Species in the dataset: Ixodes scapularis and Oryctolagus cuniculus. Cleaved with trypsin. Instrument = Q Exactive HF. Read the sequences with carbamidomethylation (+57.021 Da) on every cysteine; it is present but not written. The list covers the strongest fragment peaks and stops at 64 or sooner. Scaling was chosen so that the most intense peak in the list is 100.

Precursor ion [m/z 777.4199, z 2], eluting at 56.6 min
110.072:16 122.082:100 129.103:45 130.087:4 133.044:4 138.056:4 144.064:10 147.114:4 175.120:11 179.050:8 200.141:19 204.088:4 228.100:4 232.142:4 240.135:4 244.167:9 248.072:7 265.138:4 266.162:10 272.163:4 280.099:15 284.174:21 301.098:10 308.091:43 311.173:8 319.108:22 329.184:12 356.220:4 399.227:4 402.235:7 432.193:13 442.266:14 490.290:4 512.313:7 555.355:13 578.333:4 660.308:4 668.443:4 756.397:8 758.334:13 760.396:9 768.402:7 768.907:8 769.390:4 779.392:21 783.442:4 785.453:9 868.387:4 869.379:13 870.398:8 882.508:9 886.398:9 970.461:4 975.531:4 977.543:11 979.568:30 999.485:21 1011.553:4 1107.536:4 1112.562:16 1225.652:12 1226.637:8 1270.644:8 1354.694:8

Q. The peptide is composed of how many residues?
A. Number of residues: 13.

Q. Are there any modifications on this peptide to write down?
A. Negative.

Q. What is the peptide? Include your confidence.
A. AKELLLQTEEDHK
Confidence: confident

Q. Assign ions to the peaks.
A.
147.114	y1
284.174	y2
758.334	y6
886.398	y7
999.485	y8
1112.562	y9
1225.652	y10
1354.694	y11
200.141	b2
329.184	b3
442.266	b4
555.355	b5
668.443	b6
129.103	y1-H2O
130.087	y1-NH3
266.162	y2-H2O
868.387	y7-H2O
869.379	y7-NH3
311.173	b3-H2O
768.907	parent-NH3^2
356.220	ELL internal
110.072	H immonium

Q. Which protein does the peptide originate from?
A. Putative myosin class ii heavy chain (A0A4D5RJP2, Ixodes scapularis), residues 770 to 782; it is shared, with other genes numbering 1.

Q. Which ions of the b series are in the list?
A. b2, b3, b4, b5 and b6.

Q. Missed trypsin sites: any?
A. n = 1; after K2.